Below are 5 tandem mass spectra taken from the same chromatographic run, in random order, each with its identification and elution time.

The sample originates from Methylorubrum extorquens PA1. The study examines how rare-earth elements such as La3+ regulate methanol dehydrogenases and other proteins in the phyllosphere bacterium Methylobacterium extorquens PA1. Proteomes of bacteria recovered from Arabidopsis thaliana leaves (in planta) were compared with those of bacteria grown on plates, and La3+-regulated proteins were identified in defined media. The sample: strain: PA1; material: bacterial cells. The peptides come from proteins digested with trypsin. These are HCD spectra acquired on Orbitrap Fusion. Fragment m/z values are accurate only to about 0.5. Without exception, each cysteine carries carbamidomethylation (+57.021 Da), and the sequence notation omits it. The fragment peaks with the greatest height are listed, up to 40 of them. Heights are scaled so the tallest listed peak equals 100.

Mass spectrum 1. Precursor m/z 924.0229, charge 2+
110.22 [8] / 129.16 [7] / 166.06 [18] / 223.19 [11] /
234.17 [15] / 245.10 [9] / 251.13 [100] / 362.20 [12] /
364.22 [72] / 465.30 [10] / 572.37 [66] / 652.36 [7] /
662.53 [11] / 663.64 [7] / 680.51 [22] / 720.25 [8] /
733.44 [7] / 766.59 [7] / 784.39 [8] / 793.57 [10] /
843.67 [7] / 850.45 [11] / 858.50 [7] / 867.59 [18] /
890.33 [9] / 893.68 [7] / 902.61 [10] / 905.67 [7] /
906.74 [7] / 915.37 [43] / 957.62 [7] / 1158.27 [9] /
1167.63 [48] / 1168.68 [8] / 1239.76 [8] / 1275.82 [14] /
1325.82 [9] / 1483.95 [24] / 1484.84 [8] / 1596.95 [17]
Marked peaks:
362.20	y4
572.37	y6
843.67	y9
957.62	y10
1167.63	y12
1325.82	y14
1483.95	y16
1596.95	y17
867.59	y18^2
251.13	b2
364.22	b3
465.30	b4
680.51	b7
1275.82	b13
129.16	y1-18
733.44	y16-18^2
858.50	y18-18^2
234.17	b2-17
223.19	a2
652.36	a7
915.37	prec-18^2
110.22	Imm-H
1168.68	y12 iso1
1484.84	y16 iso1
Possible identities:
#1 IHITGGTPLNGTIPISGAK: near certain
RT: 56.3 min

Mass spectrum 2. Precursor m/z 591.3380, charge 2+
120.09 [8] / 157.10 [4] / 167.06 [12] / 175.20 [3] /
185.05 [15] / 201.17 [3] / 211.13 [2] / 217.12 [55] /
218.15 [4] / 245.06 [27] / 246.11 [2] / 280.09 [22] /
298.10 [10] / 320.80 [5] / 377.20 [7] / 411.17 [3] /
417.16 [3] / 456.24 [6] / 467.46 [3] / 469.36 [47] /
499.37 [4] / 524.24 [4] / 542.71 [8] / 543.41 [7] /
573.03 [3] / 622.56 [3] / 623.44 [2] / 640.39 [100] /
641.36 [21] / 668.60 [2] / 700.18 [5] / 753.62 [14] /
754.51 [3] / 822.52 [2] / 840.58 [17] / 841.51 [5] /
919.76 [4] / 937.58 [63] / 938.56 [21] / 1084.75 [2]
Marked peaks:
175.20	y1
456.24	y4
543.41	y5
640.39	y6
320.80	y6^2
753.62	y7
377.20	y7^2
840.58	y8
937.58	y9
469.36	y9^2
1084.75	y10
542.71	y10^2
245.06	b2
157.10	y1-18
622.56	y6-18
822.52	y8-18
411.17	b4-18
524.24	b5-18
217.12	a2
120.09	Imm-F
641.36	y6 iso1
754.51	y7 iso1
841.51	y8 iso1
938.56	y9 iso1
Possible identities:
#1 PFPSLPSPLAR: near certain
RT: 70.9 min

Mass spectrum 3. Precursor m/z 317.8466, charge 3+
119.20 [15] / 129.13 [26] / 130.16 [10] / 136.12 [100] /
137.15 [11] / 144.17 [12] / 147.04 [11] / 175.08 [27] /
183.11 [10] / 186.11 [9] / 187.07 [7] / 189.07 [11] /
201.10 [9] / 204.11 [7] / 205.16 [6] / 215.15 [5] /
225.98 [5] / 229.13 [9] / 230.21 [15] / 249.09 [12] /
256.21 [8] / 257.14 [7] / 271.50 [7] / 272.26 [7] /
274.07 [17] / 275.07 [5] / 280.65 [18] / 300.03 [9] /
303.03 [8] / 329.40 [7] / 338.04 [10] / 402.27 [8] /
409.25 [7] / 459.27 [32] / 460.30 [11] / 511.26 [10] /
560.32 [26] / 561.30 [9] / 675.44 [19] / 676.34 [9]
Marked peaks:
175.08	y1
274.07	y2
402.27	y3
459.27	y4
230.21	y4^2
560.32	y5
280.65	y5^2
675.44	y6
338.04	y6^2
225.98	y6^3
249.09	a2
136.12	Imm-Y
460.30	y4 iso1
561.30	y5 iso1
676.34	y6 iso1
Possible identities:
#1 YIDTGKVR: near certain
RT: 13.5 min

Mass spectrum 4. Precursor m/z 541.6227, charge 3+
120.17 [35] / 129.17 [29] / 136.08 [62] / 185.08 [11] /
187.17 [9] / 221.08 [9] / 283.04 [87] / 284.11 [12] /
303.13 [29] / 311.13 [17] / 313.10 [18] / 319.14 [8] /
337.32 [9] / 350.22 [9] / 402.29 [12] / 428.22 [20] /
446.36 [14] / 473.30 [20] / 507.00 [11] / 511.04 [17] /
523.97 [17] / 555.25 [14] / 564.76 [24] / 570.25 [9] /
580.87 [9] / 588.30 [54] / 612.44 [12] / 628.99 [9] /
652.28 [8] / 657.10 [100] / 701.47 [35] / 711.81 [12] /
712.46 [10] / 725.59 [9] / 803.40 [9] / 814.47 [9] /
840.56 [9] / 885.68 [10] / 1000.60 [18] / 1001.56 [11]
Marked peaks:
303.13	y3
402.29	y4
473.30	y5
588.30	y6
701.47	y7
814.47	y8
1000.60	y10
564.76	y11^2
657.10	y13^2
311.13	b2
570.25	y6-18
283.04	a2
120.17	Imm-F
136.08	Imm-Y
1001.56	y10 iso1
Possible identities:
#1 YFPSKDALLDAVAGR: near certain
RT: 67.0 min

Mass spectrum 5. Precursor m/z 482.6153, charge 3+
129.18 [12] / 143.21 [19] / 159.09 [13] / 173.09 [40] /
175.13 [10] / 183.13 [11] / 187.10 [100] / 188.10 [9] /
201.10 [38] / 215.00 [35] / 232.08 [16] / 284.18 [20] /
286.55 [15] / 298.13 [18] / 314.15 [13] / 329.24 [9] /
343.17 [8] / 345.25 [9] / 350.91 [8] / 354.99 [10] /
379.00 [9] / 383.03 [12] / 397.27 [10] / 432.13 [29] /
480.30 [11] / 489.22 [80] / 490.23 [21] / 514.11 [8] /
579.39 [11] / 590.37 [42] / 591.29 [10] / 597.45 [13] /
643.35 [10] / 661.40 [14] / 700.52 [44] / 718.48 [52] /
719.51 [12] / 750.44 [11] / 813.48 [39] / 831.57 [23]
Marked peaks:
175.13	y1
232.08	y2
345.25	y3
173.09	y3^2
432.13	y4
489.22	y5
590.37	y6
661.40	y7
718.48	y8
831.57	y9
215.00	b2
350.91	y8-18^2
298.13	b3-18
397.27	b4-18
597.45	b6-18
187.10	a2
490.23	y5 iso1
591.29	y6 iso1
719.51	y8 iso1
Possible identities:
#1 TLTVTVLGATGSIGR: near certain
RT: 68.4 min